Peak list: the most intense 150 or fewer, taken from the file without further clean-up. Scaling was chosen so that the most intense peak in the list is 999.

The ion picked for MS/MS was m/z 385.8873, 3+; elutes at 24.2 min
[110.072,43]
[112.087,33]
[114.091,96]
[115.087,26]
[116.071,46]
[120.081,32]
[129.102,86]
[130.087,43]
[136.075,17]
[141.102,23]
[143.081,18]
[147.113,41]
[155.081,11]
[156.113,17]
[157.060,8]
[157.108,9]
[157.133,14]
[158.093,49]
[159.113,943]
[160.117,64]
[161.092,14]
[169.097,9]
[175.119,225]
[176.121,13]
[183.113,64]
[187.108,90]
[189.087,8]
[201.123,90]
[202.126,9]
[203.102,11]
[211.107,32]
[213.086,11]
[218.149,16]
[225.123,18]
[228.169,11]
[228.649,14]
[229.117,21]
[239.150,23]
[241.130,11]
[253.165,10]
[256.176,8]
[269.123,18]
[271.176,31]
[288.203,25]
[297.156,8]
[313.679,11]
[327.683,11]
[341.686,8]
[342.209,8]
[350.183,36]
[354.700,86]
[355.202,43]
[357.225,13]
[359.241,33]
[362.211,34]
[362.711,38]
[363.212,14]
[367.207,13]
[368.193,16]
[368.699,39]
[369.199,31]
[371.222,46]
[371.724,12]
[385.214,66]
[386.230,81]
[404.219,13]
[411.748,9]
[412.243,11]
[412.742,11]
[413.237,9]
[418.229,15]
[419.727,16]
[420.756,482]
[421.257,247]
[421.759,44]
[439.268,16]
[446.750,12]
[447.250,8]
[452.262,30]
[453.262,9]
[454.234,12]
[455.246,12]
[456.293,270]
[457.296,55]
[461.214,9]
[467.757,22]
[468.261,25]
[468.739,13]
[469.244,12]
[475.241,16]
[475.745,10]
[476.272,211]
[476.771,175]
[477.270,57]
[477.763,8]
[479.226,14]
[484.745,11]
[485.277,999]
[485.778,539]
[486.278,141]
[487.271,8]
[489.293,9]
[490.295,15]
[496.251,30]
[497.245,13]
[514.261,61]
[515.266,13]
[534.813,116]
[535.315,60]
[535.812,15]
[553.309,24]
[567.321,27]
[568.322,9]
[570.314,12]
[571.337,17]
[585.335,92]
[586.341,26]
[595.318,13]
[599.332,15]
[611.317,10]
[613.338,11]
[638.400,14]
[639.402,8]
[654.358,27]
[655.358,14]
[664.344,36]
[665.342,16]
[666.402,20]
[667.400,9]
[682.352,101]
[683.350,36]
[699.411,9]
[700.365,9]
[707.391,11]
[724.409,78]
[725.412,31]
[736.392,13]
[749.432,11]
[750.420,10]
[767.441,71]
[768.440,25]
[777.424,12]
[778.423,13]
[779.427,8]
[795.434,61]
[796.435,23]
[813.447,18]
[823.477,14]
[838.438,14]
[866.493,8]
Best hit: SVEVREPALR (prob. 0.99)
Modifications: none | Calculated monoisotopic mass: 1154.6408 Da | Mass error: -0.6 ppm | Intensity explained: 73% | Observed mass: 1154.640 Da | Order taken from the database: none
Peak labels: [(485.277, "y8(2+)"), (159.113, "a2"), (485.778, "y8(2+) 13C"), (420.756, "y7(2+)"), (456.293, "y4"), (421.257, "y7(2+) 13C"), (175.119, "y1"), (476.272, "y8-H2O(2+)"), (476.771, "y8-H2O(2+) 13C"), (486.278, "y8(2+) 13C2"), (534.813, "y9(2+)"), (682.352, "b6-H2O"), (585.335, "y5"), (187.108, "b2"), (201.123, "int. VE-CO"), (724.409, "y6-NH3"), (160.117, "a2 13C"), (514.261, "int. EVRE"), (535.315, "y9(2+) 13C"), (477.270, "y8-H2O(2+) 13C2"), (457.296, "y4 13C"), (158.093, "y1-NH3"), (371.222, "y6(2+)"), (421.759, "y7(2+) 13C2"), (362.711, "y6-NH3(2+)"), (683.350, "b6-H2O 13C"), (112.087, "immonium R-NH3"), (359.241, "y3"), (211.107, "int. VE-H2O"), (271.176, "y2-NH3"), (725.412, "y6-NH3 13C"), (567.321, "y5-H2O"), (586.341, "y5 13C"), (288.203, "y2"), (553.309, "b5-H2O"), (229.117, "int. VE"), (439.268, "y4-NH3"), (535.812, "y9(2+) 13C2"), (363.212, "y6-NH3(2+) 13C"), (228.649, "y4(2+)"), (823.477, "y7-NH3"), (176.121, "y1 13C"), (515.266, "int. EVRE 13C"), (371.724, "y6(2+) 13C"), (412.243, "y7-NH3(2+)"), (412.742, "y7-NH3(2+) 13C"), (169.097, "b2-H2O"), (411.748, "y7-H2O(2+)"), (202.126, "int. VE-CO 13C"), (568.322, "y5-H2O 13C"), (700.365, "b6"), (157.108, "y1-H2O"), (256.176, "int. VR")]

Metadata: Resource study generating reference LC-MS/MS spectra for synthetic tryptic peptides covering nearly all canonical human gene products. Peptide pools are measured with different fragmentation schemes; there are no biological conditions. The fragmentation method was HCD. The peptides are synthetic standards.